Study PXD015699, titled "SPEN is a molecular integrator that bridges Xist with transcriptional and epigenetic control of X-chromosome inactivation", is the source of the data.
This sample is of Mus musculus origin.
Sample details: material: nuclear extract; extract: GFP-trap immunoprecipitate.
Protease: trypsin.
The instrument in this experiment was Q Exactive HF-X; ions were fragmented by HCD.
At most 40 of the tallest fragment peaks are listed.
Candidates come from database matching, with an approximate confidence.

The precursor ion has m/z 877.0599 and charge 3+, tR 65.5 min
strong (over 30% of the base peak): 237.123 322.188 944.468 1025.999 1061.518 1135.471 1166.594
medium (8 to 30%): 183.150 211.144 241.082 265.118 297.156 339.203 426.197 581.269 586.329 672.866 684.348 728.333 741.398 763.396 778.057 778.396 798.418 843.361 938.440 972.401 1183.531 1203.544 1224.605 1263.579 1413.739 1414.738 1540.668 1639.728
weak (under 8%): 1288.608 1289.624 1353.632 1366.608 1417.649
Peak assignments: 322.188 y2, 581.269 y5, 728.333 y6, 843.361 y7, 972.401 y8, 1135.471 y9, 1263.579 y10, 1540.668 y12, 1639.728 y13, 938.440 y15^2, 265.118 b2, 1203.544 b10, 1366.608 b11, 237.123 a2
Sequences that fit:
#1 TYSTDWHVVNYKYEDFSGDFR, 99%
Calculated mass: 2628.1557 Da
Error: +0.8 ppm
Backbone bonds with an ion: 12 of 20
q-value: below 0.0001
Order taken from the database: T1-Y2, S3-W6, H7-V8, S17-D19, F20-R21